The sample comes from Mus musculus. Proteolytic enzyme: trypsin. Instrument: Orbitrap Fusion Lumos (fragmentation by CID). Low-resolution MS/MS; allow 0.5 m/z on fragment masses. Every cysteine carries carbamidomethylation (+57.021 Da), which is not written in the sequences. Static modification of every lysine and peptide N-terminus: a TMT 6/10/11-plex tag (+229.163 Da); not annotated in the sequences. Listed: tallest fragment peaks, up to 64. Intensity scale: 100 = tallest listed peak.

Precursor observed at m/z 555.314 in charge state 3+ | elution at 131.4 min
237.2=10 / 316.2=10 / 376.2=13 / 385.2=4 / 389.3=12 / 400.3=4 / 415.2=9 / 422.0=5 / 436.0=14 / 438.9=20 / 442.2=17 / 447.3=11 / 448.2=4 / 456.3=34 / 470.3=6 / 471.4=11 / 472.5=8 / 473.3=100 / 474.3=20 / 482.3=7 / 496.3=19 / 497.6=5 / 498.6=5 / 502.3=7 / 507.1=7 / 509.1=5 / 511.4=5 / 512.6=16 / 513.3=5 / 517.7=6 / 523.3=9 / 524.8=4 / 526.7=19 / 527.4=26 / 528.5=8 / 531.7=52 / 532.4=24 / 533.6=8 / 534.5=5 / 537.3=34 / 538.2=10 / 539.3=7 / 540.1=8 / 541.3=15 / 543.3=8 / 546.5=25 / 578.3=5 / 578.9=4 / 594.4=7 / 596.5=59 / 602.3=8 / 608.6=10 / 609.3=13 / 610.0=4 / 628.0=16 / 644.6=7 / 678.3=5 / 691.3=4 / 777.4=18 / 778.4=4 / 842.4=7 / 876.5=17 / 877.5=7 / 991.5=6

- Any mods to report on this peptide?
  None to report.

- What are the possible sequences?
  - FTEAVVDAEPK [99%]

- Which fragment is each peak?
  237.2 y2 2+ | 376.2 y1 | 389.3 b5 2+ | 438.9 b6 2+ | 456.3 y2-NH3 | 473.3 y2 | 474.3 y2 iso1 | 496.3 b7 2+ | 531.7 b8 2+ | 596.5 b9 2+ | 602.3 y3 | 678.3 b4 | 777.4 b5 | 778.4 b5 iso1 | 876.5 b6 | 877.5 b6 iso1 | 991.5 b7

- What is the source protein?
  ABI family member 3 binding protein (Abi3bp, A0A338P6S8), residues 81 to 91.

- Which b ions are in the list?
  b4, b5, b6, b7, b8 and b9.